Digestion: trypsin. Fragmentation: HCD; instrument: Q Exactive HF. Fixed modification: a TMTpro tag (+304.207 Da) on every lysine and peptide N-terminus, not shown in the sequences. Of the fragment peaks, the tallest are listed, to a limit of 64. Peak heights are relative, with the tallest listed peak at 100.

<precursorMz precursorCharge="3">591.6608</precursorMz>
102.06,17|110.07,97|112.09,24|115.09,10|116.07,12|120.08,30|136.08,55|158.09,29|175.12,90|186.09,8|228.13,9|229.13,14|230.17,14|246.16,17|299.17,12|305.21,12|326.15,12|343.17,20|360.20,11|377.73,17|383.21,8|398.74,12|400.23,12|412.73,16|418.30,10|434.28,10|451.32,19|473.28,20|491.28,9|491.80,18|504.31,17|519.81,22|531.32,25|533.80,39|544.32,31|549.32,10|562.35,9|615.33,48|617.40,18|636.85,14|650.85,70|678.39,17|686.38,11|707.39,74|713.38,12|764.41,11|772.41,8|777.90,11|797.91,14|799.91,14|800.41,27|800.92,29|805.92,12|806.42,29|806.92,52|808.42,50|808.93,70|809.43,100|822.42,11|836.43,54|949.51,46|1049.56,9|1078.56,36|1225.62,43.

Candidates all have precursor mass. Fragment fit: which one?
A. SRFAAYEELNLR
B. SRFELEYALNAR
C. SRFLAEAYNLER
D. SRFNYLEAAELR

SRFELEYALNAR, option B.

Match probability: 0.99
Ions assigned:
- 175.12: y1
- 246.16: y2
- 360.20: y3
- 473.28: y4
- 544.32: y5
- 707.39: y6
- 836.43: y7
- 949.51: y8
- 1078.56: y9
- 1225.62: y10
- 412.73: b4(2+)
- 533.80: b6(2+)
- 615.33: b7(2+)
- 650.85: b8(2+)
- 764.41: b10(2+)
- 158.09: y1-NH3
- 229.13: y2-NH3
- 343.17: y3-NH3
- 531.32: b2-NH3
- 678.39: b3-NH3
- 1049.56: b6-NH3
- 186.09: int NA
- 228.13: int LN
- 299.17: int ALN
- 102.06: E immonium
- 112.09: R-NH3 immonium
- 120.08: F immonium
- 136.08: Y immonium
- 305.21: intact tag